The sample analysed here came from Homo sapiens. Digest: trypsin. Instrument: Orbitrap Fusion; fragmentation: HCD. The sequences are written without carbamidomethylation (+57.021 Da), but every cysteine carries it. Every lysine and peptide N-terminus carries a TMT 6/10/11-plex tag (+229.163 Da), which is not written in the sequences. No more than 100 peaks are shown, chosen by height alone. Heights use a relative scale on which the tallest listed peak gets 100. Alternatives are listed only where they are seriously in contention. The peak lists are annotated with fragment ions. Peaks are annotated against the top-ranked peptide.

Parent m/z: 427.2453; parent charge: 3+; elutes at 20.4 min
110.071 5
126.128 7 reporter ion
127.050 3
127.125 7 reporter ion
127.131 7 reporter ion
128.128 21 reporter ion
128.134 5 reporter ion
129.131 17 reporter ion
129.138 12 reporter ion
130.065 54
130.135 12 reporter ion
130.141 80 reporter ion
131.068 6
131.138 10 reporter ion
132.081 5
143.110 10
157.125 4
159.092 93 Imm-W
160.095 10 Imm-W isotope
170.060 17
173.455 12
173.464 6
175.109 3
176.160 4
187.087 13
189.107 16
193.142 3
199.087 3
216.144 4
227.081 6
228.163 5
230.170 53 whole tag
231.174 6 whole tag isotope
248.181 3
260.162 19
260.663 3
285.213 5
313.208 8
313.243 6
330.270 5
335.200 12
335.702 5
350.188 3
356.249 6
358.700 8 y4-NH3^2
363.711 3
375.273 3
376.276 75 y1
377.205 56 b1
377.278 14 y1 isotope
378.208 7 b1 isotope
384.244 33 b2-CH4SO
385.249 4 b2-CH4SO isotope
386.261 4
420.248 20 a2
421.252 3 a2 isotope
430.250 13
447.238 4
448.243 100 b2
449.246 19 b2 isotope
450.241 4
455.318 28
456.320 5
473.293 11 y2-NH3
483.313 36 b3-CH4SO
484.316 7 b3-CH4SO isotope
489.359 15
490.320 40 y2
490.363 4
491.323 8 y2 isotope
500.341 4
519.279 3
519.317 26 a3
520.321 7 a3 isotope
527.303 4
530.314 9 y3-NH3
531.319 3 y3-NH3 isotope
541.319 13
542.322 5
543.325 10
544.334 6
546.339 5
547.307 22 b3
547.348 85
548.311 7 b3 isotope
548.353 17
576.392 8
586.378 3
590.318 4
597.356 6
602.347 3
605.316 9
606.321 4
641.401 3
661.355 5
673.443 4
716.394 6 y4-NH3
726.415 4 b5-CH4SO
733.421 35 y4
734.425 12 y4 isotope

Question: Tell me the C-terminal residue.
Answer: Lysine (K).

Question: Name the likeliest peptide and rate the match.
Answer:
1. M(ox)AVWGNK, probability 99%

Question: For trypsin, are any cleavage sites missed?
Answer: Count: 0.

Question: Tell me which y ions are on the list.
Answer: y1, y2 and y4.

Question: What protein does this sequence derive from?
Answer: Glutathione S-transferase Mu 1 (GSTM1, P09488), residues 212 to 218 (other genes whose proteins hold it: 1).